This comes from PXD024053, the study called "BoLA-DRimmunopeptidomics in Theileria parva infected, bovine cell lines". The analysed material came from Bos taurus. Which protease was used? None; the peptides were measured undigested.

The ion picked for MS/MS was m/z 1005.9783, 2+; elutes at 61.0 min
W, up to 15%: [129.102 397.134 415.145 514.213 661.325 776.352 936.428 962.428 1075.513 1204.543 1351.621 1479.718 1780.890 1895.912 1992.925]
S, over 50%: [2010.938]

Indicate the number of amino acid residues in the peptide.
Its length is 17 residues.

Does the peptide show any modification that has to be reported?
The answer is no.

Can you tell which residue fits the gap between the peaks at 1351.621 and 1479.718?
The spacing comes out at 128.097. That corresponds to lysine (K), residue mass 128.095.

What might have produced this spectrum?
DDTTVKFEIWDTAGQER (prob. 0.99)

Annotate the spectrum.
b4-H2O (415.145); b5-H2O (514.213); y6 (661.325); y7 (776.352); b8 (936.428); y8 (962.428); y9 (1075.513); y11 (1351.621); y12 (1479.718); y15 (1780.890); y16 (1895.912); parent (2010.938)